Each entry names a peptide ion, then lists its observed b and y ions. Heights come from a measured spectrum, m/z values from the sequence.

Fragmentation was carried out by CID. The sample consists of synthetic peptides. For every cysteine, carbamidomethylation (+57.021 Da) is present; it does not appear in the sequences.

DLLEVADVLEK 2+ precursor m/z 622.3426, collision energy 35
(229.1183 28) = b(2)+
(276.1554 10) = y(2)+
(302.1711 1) = y(5)++
(342.2024 33) = b(3)+
(387.2238 1) = y(7)++
(389.2395 14) = y(3)+
(451.7451 1) = y(8)++
(471.2449 48) = b(4)+
(488.3079 8) = y(4)+
(508.2871 49) = y(9)++
(564.8292 1) = y(10)++
(570.3134 57) = b(5)+
(603.3348 41) = y(5)+
(641.3505 20) = b(6)+
(674.3719 100) = y(6)+
(756.3774 9) = b(7)+
(773.4404 87) = y(7)+
(855.4458 14) = b(8)+
(902.4829 86) = y(8)+
(968.5299 19) = b(9)+
(1015.5670 36) = y(9)+
(1097.5725 11) = b(10)+

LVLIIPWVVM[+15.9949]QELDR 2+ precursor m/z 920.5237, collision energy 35
(290.1459 1) = y(2)+
(326.2438 7) = b(3)+
(403.2299 1) = y(3)+
(439.3279 17) = b(4)+
(453.7211 3) = y(7)++
(532.2725 1) = y(4)+
(552.4119 18) = b(5)+
(596.2950 1) = y(9)++
(644.8214 9) = y(10)++
(649.4647 1) = b(6)+
(660.3311 2) = y(5)+
(701.3634 5) = y(11)++
(757.9054 1) = y(12)++
(807.3665 5) = y(6)+
(814.4474 4) = y(13)++
(835.5440 1) = b(7)+
(906.4349 6) = y(7)+
(934.6124 1) = b(8)+
(1005.5034 2) = y(8)+
(1033.6809 2) = b(9)+
(1180.7163 2) = b(10)+
(1191.5826 2) = y(9)+
(1288.6354 100) = y(10)+
(1308.7748 1) = b(11)+
(1401.7195 11) = y(11)+
(1437.8174 1) = b(12)+
(1514.8036 2) = y(12)+
(1550.9015 2) = b(13)+
(1627.8876 1) = y(13)+
(1665.9285 1) = b(14)+

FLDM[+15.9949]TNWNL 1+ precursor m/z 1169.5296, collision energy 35
(376.1867 5) = b(3)+
(432.2242 1) = y(3)+
(523.2221 5) = b(4)+
(546.2671 7) = y(4)+
(624.2698 14) = b(5)+
(647.3148 16) = y(5)+
(738.3127 33) = b(6)+
(794.3502 13) = y(6)+
(909.3771 20) = y(7)+
(924.3920 100) = b(7)+
(1022.4612 16) = y(8)+
(1038.4349 98) = b(8)+

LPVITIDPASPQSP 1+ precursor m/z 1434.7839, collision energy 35
(428.2140 4) = y(4)+
(515.2460 5) = y(5)+
(524.3442 4) = b(5)+
(637.4283 5) = b(6)+
(683.3359 59) = y(7)+
(752.4553 25) = b(7)+
(798.3629 18) = y(8)+
(849.5081 1) = b(8)+
(911.4469 5) = y(9)+
(920.5452 20) = b(9)+
(1007.5771 64) = b(10)+
(1012.4946 7) = y(10)+
(1104.6299 2) = b(11)+
(1125.5786 9) = y(11)+
(1224.6471 1) = y(12)+
(1232.6885 25) = b(12)+
(1319.7206 100) = b(13)+
(1321.6998 2) = y(13)+

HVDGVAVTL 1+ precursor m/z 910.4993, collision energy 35
(352.1616 4) = b(3)+
(403.2551 1) = y(4)+
(409.1830 3) = b(4)+
(502.3235 1) = y(5)+
(508.2514 21) = b(5)+
(579.2885 35) = b(6)+
(674.3719 4) = y(7)+
(678.3569 100) = b(7)+
(773.4404 1) = y(8)+
(779.4046 49) = b(8)+